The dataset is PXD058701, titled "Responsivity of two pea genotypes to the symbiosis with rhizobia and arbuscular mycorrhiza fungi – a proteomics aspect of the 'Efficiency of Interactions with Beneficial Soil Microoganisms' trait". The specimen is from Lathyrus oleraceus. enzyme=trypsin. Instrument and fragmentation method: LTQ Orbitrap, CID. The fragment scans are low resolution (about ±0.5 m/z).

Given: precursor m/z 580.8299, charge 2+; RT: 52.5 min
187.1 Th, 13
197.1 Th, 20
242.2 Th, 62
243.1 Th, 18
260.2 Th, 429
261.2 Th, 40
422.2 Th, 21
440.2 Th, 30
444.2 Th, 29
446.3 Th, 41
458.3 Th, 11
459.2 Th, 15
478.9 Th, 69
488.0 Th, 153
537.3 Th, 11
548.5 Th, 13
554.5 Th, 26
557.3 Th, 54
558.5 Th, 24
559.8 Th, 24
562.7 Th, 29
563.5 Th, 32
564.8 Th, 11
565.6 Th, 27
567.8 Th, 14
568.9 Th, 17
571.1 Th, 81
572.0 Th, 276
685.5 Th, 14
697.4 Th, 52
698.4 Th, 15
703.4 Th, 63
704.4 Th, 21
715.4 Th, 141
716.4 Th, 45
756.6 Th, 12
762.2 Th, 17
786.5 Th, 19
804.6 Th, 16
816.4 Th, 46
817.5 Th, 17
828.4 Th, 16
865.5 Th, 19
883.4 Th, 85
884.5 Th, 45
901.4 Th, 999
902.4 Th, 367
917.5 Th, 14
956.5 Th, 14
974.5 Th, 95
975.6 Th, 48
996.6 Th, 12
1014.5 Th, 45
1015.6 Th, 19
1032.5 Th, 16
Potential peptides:
#1 SVGTLKEADLK [firm, 99%]
Modifications: none; Elemental formula: C50H89N13O18; Monoisotopic mass: 1159.6449 Da; Precursor error: +0.3 ppm; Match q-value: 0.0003; Residues whose order the peaks leave open: S1-V2, G3-T4, K6-E7, A8-D9
Fragment ions:
901.4 → b9+
260.2 → y2+
902.4 → b9+ 13C
572.0 → p-H2O++
488.0 → y9++
715.4 → b7+
974.5 → y9+
883.4 → b9-H2O+
703.4 → y6+
242.2 → y2-H2O+
557.3 → y5-H2O+
697.4 → b7-H2O+
975.6 → y9+ 13C
816.4 → y7+
1014.5 → b10+
716.4 → b7+ 13C
446.3 → y4+
440.2 → b5-H2O+
704.4 → y6+ 13C
1015.6 → b10+ 13C
817.5 → y7+ 13C
458.3 → b5+